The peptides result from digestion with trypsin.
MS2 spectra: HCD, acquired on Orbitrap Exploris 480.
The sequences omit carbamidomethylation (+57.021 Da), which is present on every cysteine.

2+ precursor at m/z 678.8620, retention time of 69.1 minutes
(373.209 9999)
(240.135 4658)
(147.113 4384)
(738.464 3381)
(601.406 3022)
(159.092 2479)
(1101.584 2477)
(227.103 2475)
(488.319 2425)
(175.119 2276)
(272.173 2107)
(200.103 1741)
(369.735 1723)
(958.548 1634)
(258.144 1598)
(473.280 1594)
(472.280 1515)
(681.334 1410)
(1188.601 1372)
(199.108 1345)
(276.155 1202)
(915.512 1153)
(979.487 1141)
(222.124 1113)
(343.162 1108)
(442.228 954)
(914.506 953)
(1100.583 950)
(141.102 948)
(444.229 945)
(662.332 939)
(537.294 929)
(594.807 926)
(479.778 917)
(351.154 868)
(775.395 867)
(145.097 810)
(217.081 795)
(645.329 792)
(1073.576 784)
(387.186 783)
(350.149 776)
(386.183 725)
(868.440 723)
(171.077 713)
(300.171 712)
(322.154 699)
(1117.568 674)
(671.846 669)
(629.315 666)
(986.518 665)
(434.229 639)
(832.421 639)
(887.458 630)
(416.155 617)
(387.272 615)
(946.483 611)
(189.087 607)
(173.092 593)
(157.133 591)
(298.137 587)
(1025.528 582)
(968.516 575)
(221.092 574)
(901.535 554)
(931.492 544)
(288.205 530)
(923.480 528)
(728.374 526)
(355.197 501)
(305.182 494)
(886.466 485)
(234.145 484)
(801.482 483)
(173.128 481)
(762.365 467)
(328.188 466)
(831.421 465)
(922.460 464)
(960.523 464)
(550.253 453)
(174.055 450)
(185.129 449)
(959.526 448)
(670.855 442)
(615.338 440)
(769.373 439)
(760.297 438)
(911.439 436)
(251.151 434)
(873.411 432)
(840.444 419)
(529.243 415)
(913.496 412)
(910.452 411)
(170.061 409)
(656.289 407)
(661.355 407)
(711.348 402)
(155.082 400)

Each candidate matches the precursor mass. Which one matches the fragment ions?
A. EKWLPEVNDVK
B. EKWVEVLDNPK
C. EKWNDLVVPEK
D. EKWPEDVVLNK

C

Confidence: 0.99
Peak identities: 147.11 y1, 159.09 immonium W, 240.14 b2-H2O, 258.14 b2, 276.16 y2, 328.19 internal-DLV, 343.16 internal-NDL, 355.20 y3-H2O, 373.21 y3, 416.16 internal-WND, 434.23 b7-H2O++, 442.23 internal-NDLV, 444.23 b3, 472.28 y4, 529.24 internal-WNDL, 913.50 y8